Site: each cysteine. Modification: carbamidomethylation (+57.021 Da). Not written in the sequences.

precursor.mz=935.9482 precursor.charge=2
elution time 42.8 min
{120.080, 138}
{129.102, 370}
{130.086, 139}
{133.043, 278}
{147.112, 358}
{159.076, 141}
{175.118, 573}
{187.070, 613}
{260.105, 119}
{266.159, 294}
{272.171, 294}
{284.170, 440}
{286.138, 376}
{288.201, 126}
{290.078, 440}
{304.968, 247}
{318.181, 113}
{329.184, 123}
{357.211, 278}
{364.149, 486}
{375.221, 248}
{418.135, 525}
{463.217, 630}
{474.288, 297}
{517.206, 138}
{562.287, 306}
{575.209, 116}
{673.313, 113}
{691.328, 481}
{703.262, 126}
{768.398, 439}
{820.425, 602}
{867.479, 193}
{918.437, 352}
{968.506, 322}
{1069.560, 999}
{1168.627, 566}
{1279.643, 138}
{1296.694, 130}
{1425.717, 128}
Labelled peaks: y1 = 147.11, y2 = 284.17, y6 = 768.40, y8 = 968.51, y9 = 1069.56, y10 = 1168.63, y11 = 1296.69, y12 = 1425.72, b2 = 187.07, b3 = 286.14, b5 = 575.21, b6 = 703.26, y1-H2O = 129.10, y1-NH3 = 130.09, y2-H2O = 266.16, y11-NH3 = 1279.64, a2 = 159.08, int. VC = 260.11, int. CE = 290.08, int. CEQ = 418.14, int. VCEQ = 517.21, C(cam) immonium = 133.04
Candidate: DAVCEQVTTVNQEIHK
Chance of being right: 99%
Other contenders: none
Mods: only the fixed ones
Monoisotopic mass: 1869.8891 Da
Backbone bonds with an ion: 10 of 15
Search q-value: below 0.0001
From protein: Kinetochore protein Nuf2 (Nuf2, Q99P69)
Precursor neutral mass: 1869.882 Da
Residues the ladder does not order: D1-A2, T9-V10, N11-I14

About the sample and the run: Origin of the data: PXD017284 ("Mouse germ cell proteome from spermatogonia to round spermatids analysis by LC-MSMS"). The biological material was derived from Mus musculus. The protein sample was treated with trypsin for digestion. Note that the data were acquired on Q Exactive HF with HCD fragmentation.